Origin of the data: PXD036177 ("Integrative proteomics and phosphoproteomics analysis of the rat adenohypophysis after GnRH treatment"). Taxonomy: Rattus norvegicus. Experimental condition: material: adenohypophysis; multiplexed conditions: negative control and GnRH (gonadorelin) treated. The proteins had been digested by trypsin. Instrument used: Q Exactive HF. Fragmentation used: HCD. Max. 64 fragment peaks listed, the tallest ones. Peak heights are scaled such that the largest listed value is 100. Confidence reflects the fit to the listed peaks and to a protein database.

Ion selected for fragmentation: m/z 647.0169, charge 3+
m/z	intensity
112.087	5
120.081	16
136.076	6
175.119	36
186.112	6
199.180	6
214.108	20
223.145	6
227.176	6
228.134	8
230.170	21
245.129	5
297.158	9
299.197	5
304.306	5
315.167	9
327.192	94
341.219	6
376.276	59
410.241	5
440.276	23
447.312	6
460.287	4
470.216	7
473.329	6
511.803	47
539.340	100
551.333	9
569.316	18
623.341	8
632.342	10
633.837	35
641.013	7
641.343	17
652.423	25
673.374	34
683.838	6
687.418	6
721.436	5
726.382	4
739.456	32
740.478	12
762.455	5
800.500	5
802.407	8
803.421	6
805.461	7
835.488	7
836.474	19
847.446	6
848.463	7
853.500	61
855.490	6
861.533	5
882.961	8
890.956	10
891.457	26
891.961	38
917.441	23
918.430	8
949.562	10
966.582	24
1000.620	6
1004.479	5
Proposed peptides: unassigned